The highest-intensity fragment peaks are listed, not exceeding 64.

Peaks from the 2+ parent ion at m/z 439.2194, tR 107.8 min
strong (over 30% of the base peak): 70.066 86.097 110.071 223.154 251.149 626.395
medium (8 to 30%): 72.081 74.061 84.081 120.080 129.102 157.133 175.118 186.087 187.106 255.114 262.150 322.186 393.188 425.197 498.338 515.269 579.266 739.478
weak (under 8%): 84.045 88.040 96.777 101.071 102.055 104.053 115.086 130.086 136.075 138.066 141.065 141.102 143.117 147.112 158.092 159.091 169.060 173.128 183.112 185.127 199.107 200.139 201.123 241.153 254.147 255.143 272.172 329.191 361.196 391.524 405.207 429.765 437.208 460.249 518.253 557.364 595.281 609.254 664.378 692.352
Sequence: ANIWAM[Oxidation]R (prob. 0.70) / other (prob. 0.30)
Matched peaks: 175.12 y1+; 393.19 y3+; 579.27 y4+; 692.35 y5+; 186.09 b2+; 329.19 y3-CH4SO+; 515.27 y4-CH4SO+; 169.06 b2-NH3+; 158.09 a2+; 86.10 imm L/I; 104.05 imm M; 159.09 imm W

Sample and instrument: The sample: organism: Synechococcus; treatment: cyanophage infection. Cleaved with trypsin. Fragmentation: HCD; instrument: Q Exactive.